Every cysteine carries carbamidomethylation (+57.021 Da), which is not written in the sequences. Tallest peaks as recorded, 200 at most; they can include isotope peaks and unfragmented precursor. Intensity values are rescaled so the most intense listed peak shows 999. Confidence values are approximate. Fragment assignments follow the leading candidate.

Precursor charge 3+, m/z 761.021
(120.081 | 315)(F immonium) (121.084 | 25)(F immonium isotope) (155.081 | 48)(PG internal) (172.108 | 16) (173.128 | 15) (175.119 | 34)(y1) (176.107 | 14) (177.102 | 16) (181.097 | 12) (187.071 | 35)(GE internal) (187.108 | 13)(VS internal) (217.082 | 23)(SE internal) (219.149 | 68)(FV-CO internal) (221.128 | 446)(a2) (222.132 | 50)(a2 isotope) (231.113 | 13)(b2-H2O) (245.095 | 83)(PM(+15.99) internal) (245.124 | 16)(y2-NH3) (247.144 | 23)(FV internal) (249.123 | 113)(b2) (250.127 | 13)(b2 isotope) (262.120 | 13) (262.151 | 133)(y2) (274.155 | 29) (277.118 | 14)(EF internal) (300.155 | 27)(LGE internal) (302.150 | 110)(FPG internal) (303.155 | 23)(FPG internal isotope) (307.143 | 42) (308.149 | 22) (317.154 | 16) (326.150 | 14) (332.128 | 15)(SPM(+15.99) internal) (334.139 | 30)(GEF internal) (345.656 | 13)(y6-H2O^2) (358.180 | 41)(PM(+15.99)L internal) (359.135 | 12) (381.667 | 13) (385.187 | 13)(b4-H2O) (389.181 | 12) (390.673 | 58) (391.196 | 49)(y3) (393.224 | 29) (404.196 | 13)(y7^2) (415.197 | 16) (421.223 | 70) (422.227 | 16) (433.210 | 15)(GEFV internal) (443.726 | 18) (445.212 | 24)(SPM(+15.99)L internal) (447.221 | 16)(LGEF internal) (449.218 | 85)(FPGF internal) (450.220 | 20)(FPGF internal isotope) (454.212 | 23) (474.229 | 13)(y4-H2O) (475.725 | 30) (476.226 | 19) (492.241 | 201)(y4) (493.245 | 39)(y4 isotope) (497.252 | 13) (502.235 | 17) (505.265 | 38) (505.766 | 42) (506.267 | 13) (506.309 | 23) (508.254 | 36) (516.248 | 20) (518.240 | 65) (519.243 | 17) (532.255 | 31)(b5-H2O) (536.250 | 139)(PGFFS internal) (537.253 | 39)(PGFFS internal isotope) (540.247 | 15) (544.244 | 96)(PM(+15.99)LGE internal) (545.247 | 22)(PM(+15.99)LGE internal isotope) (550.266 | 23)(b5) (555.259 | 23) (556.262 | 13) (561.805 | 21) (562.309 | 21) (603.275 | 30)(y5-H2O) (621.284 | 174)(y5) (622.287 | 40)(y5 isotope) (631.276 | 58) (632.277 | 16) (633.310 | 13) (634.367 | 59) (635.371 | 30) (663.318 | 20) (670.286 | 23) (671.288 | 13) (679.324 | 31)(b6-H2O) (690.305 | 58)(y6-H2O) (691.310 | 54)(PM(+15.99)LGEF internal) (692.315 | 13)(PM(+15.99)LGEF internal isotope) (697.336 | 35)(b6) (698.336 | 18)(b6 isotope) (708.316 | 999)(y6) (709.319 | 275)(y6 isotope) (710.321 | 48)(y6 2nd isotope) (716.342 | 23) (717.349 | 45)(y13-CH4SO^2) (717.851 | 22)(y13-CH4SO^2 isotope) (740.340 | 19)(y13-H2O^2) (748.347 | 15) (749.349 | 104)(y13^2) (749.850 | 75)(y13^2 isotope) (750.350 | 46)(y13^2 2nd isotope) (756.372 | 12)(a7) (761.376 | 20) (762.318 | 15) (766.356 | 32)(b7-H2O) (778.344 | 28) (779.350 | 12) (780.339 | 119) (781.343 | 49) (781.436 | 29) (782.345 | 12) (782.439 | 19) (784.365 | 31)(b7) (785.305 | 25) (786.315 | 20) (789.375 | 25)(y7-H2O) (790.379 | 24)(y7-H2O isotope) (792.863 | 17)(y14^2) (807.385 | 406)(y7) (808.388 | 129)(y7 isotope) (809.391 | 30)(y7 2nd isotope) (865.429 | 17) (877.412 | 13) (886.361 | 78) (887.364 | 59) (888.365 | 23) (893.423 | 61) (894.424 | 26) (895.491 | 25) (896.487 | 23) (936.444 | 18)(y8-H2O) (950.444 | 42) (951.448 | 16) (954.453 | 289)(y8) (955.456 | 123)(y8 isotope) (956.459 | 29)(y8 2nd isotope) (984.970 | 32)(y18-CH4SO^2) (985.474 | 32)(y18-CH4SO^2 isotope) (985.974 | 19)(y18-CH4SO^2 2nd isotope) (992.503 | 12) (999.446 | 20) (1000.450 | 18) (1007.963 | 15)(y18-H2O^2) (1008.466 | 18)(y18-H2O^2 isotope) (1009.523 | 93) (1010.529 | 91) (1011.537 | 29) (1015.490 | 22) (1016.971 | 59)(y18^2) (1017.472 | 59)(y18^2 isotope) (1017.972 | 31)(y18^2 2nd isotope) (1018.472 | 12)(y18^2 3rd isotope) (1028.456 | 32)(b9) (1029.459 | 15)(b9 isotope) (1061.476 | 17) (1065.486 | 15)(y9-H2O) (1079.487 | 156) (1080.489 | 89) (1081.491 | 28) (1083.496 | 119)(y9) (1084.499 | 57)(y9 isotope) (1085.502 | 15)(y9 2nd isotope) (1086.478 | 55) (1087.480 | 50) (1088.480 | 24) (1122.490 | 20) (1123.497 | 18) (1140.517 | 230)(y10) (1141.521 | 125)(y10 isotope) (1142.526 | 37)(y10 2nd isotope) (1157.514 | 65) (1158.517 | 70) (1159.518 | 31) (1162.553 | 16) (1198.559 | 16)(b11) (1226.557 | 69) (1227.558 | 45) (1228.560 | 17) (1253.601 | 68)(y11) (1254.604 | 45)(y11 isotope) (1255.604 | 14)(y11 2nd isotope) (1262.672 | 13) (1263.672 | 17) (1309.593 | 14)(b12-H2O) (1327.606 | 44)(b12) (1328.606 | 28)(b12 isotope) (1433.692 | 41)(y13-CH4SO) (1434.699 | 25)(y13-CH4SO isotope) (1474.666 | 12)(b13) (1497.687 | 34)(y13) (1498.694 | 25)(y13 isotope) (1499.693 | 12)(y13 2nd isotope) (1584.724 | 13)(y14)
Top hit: TFPGFFSPM(+15.99)LGEFVSETESR - 99%
PTMs: oxidation on M9
Molecular formula: C104H149N23O33S
Calculated mass: 2280.0409 Da
Source protein: Fibrinogen alpha chain (FGA, P02671)
Position in protein: 528-547
Taxon: Homo sapiens
Precursor neutral mass: 2280.041 Da

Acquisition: Species: Homo sapiens. The proteins had been digested by trypsin. Instrument: Orbitrap Fusion Lumos (fragmentation by HCD).